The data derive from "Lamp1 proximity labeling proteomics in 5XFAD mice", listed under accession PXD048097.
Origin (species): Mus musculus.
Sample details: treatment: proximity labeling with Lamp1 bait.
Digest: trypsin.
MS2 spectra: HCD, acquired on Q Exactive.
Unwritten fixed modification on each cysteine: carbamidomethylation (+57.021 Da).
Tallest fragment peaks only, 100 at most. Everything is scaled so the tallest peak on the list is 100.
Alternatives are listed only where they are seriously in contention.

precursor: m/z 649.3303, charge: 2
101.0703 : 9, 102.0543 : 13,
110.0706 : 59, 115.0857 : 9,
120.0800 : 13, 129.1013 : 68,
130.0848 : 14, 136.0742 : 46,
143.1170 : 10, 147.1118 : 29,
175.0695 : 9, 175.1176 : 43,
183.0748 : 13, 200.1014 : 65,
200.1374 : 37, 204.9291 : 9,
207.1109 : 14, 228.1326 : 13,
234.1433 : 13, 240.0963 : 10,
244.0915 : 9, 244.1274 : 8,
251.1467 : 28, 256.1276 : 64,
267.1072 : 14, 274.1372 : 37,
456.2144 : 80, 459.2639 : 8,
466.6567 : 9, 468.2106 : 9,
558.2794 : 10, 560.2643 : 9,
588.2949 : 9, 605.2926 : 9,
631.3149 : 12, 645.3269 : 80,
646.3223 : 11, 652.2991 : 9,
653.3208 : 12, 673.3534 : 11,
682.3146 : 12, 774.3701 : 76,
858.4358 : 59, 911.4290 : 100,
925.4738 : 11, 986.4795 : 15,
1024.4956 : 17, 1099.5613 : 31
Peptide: SSVLHEGEGNIR, 0.99
Molecular formula: C53H88N18O20 | Mass error: +2.9 ppm | Bond coverage: 7 of 11 | Protein: Vacuolar protein sorting-associated protein 41 homolog (Vps41, Q5KU39) | Organism: Mus musculus | Precursor neutral mass: 1296.646 Da
Matched peaks:
102.05 → E immonium
110.07 → H immonium
175.07 → b_2
175.12 → y_1
200.14 → NI-CO internal
228.13 → NI internal
244.09 → GEG internal
251.15 → LH internal
256.13 → b_3-H2O
267.11 → HE internal
274.14 → b_3
456.21 → y_8^2
459.26 → y_4
645.33 → y_6
653.32 → b_6
774.37 → y_7
911.43 → y_8